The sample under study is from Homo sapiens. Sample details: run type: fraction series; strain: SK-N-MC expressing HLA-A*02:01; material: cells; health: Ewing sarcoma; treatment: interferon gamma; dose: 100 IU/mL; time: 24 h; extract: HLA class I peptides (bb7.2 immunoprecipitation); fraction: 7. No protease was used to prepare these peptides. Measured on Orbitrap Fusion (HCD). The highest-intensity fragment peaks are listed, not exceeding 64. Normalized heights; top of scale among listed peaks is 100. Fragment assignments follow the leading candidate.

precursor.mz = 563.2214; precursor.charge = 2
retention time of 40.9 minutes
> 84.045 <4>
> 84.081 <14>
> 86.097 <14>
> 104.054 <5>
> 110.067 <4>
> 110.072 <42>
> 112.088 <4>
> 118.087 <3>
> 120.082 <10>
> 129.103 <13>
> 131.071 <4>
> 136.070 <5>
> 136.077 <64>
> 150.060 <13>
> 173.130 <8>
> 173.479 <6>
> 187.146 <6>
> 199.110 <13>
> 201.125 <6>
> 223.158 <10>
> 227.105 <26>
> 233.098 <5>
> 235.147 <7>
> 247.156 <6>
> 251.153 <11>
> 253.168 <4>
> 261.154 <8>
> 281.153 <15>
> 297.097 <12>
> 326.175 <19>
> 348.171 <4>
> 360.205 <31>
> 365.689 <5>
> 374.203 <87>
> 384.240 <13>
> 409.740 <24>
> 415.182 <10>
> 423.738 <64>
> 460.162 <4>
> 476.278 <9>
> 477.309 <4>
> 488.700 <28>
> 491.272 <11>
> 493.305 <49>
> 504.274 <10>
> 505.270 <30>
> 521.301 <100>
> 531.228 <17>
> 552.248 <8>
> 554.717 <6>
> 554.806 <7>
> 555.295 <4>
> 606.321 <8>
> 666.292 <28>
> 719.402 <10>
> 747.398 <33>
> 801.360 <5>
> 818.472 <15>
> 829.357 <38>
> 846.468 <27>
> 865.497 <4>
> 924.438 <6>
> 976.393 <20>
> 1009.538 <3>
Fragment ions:
* 150.060 = y1
* 297.097 = y2
* 460.162 = y3
* 251.153 = b2
* 552.248 = b5
* 666.292 = b6
* 829.357 = b7
* 415.182 = b7²⁺
* 976.393 = b8
* 488.700 = b8²⁺
* 233.098 = y2-CH4SO
* 348.171 = b3-H2O
* 223.158 = a2
* 801.360 = a7
* 531.228 = prec-CH4SO²⁺
* 554.717 = prec-NH3²⁺
* 84.045 = E-H2O immonium
* 86.097 = L/I immonium
* 104.054 = M immonium
* 110.072 = H immonium
* 136.077 = Y immonium
Candidates, best first:
1) HLDGENYM(+15.99)M, 0.99
Theoretical neutral mass: 1124.4267 Da | Precursor error: +1.4 ppm | Explained intensity: 32% | Bond coverage: 5 of 8 | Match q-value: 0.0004 | Stretches of unproven order: H1-L2, D3-E5
Looks chimeric with: RLNHPEVYV, 2+, precursor 563.80. Ions: y1 118.087, y2 281.153, b3 384.240, b4 521.301, y5 606.321, b6 747.398, b7 846.468, b8 1009.538